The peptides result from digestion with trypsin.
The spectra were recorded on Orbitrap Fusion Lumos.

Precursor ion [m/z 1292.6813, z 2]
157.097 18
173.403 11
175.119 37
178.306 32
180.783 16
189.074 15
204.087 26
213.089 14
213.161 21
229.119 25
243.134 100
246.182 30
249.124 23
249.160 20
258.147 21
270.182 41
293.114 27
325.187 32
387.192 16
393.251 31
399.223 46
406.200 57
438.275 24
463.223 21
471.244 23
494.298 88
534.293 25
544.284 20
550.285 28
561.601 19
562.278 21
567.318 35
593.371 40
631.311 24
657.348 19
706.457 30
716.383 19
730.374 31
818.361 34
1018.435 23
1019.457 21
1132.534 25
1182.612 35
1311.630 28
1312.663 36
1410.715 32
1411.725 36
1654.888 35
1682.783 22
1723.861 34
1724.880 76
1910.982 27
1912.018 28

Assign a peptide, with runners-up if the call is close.
GVLEYLSVAEIVESMEELVTFVK (prob. 0.99)

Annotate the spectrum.
246.18 is y2; 393.25 is y3; 494.30 is y4; 593.37 is y5; 706.46 is y6; 1182.61 is y10; 1311.63 is y11; 1410.72 is y12; 1723.86 is y15; 157.10 is b2; 270.18 is b3; 399.22 is b4; 562.28 is b5; 544.28 is b5-H2O; 657.35 is b6-H2O; 534.29 is a5; 258.15 is internal SVA; 406.20 is internal LEY; 471.24 is internal EIVE; 1411.73 is y12 iso1

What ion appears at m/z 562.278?
That's b5 at m/z 562.278, in other words the first 5 residues (GVLEY), charge 1+.